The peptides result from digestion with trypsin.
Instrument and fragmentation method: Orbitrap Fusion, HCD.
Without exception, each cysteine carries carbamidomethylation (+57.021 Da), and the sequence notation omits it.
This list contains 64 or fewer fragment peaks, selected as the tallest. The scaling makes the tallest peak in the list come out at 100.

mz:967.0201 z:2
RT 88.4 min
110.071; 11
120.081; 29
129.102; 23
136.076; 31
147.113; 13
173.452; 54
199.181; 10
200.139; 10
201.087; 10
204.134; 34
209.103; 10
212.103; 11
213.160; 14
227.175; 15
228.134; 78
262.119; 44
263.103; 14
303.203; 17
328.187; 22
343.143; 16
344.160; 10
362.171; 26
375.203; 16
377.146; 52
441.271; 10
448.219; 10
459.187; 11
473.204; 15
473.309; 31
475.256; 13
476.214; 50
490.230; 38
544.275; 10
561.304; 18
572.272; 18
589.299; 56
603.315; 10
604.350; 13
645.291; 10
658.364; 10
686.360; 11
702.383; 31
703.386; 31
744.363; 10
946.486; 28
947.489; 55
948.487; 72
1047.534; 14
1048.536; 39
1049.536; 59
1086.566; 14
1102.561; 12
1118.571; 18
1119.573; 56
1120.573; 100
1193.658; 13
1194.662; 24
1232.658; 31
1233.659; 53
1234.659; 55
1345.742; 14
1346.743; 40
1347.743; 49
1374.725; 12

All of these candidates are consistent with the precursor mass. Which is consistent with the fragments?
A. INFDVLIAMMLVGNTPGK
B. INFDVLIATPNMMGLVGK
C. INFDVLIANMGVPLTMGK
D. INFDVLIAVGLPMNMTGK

Best fit: B
Compare the matched b and y ions: 9 for A, 13 for B, 9 for C and 9 for D.

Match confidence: very high, 99%
Fragment annotation:
immonium F 120.081
y1-H2O 129.102
y1 147.113
a2 200.139
y2 204.134
b2 228.134
y3 303.203
internal-DVL 328.187
internal-PNM 343.143
internal-FDV 362.171
b3 375.203
internal-NFD 377.146
internal-DVLI 441.271
b4-NH3 473.204
y5 473.309
internal-FDVL 475.256
internal-NFDV 476.214
b4 490.230
a5 561.304
b5-NH3 572.272
b5 589.299
y6 604.350
b6 702.383
y9 946.486
y10 1047.534
y11 1118.571